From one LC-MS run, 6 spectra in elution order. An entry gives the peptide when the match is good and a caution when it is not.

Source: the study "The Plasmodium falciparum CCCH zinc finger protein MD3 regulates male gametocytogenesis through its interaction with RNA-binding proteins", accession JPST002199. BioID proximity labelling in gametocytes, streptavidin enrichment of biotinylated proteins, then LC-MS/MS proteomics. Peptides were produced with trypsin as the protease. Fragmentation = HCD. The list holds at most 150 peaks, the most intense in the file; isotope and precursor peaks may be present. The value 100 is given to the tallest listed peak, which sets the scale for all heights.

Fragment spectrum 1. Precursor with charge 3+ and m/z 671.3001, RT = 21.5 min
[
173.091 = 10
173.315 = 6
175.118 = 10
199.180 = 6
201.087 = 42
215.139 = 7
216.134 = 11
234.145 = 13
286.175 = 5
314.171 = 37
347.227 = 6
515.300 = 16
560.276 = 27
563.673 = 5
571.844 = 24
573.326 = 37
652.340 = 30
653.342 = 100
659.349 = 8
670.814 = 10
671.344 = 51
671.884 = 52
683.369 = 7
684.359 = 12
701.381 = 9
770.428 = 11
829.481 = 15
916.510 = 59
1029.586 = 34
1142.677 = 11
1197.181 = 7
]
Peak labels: no assignments
Candidate: none found
Part of the spectrum fits: AEIISKQPELSK (2+, m/z 671.88): b2 201.087, y2 234.145, b3 314.171, y3 347.227, y5 573.326, y6 701.381, y7 829.481, y8 916.510, y10 1142.677

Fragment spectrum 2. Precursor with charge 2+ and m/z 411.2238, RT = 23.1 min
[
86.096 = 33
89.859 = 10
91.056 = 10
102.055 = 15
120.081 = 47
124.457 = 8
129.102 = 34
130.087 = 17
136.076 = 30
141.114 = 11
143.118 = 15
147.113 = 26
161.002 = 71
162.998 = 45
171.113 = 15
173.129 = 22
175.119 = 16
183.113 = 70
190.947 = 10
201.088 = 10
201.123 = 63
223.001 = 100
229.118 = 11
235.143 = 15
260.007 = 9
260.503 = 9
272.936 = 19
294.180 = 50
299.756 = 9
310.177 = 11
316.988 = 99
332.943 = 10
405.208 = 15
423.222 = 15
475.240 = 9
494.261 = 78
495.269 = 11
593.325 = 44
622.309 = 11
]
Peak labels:
y1 +K 147.113
y2 +F 294.180
y3 +E 423.222
y4 +A 494.261
y5 +V 593.325
b2 +EV 229.118
y1-H2O 129.102
y1-NH3 130.087
y3-H2O 405.208
b3-H2O 310.177
a1 102.055
a2 201.123
immonium F 120.081
y4+i 495.269
Candidate: EVVAEFK
Match confidence: fairly high, 90%
Elemental formula: C38H60N8O12
Error: -0.0 ppm
Bonds covered: 5 of 6

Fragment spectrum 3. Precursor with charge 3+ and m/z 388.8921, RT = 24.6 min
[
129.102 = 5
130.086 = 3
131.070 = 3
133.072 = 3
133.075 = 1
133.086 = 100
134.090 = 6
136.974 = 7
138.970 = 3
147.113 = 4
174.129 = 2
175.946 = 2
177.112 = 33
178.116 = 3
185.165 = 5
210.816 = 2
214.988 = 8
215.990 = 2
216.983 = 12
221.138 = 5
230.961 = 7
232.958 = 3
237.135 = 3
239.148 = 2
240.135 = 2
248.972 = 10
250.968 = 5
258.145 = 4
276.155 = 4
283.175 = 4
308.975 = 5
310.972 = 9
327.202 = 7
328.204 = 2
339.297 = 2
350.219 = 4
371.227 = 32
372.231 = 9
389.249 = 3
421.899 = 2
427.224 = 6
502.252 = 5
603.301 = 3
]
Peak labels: no assignments
Candidate: unidentified

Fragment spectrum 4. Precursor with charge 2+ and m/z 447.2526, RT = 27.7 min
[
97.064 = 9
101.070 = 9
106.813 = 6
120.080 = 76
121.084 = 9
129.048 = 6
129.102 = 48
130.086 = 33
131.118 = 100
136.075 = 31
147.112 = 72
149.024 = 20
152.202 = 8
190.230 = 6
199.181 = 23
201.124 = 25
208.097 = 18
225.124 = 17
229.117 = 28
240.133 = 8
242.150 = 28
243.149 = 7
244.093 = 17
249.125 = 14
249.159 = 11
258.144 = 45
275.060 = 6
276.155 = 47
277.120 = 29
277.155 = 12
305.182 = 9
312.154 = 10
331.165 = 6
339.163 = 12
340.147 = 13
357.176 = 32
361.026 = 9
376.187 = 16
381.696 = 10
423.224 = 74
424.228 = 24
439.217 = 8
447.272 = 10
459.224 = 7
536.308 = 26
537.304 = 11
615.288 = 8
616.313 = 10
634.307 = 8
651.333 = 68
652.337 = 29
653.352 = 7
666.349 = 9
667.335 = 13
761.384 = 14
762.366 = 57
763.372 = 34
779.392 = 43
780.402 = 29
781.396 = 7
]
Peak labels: no assignments
Candidate: no reliable match

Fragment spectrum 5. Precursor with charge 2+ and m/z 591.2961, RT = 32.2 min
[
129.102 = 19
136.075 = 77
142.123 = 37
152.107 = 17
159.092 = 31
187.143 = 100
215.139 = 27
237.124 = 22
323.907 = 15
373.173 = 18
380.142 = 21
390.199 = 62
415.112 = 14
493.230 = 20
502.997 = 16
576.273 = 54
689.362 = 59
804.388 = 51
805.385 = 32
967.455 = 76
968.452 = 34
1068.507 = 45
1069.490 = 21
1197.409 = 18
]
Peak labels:
y3 +NEK 390.199
y4 +W 576.273
y5 +L 689.362
y6 +D 804.388
y7 +Y 967.455
y8 +T 1068.507
b2 +IT 215.139
b4 +YD 493.230
y1-H2O 129.102
y3-NH3 373.173
a2 187.143
immonium Y 136.075
immonium W 159.092
y6+i 805.385
y7+i 968.452
Candidate: ITYDLWNEK
Match confidence: high, 99%
Elemental formula: C55H80N12O17
Error: +1.0 ppm
Bonds covered: 6 of 8

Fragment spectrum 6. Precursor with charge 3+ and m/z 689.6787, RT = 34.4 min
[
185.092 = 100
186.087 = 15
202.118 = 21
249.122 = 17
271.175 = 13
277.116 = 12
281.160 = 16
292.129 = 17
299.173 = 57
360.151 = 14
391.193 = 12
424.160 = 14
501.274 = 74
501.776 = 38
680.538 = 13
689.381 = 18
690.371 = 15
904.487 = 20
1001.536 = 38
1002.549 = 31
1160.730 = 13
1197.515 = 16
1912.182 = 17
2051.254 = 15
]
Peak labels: no assignments
Candidate: unknown